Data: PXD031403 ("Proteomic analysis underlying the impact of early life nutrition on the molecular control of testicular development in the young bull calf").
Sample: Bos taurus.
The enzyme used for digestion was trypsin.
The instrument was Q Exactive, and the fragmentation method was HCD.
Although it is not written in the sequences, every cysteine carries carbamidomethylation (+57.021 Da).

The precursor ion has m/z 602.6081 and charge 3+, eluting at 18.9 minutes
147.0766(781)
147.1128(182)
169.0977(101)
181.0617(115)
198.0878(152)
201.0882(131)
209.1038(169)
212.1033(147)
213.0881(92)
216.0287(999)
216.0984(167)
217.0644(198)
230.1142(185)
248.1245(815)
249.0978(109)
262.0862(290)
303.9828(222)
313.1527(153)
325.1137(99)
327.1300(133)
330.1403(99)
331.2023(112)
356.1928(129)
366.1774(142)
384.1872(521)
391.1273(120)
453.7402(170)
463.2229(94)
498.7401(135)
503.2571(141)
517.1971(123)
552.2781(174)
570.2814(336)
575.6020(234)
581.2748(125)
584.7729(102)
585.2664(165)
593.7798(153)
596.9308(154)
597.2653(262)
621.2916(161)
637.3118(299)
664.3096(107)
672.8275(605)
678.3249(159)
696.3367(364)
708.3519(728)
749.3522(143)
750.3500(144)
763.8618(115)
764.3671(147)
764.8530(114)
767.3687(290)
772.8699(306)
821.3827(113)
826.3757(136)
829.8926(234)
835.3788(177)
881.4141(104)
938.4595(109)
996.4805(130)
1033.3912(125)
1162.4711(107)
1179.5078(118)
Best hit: M(+15.99)NEAAEEDRQLNNQK (prob. 99%)
Modified residues: oxidation on M1
Chemical formula: C70H116N24O30S
Calculated monoisotopic mass: 1804.8010 Da
Bond coverage: 7 of 14
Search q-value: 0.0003
Source protein: Interacts with SUPT6H, CTD assembly factor 1 (IWS1, A0ABI0NVB2)
Location: 619-633
Observed mass: 1804.802 Da
Residues whose order the peaks leave open: E6-L11, N12-Q14
Peak annotations: 147.1128: y1, 198.0878: b2-CH4SO, 262.0862: b2, 327.1300: b3-CH4SO, 356.1928: internal QLN, 391.1273: b3, 503.2571: y4, 581.2748: prec-CH4SO+++, 596.9308: prec-NH3+++, 597.2653: prec-NH3+++ M+1, 637.3118: y10++, 664.3096: y11-NH3++, 672.8275: y11++, 708.3519: y12++, 763.8618: y13-H2O++, 764.3671: y13-H2O++ M+1, 772.8699: y13++, 821.3827: y14-NH3++, 829.8926: y14++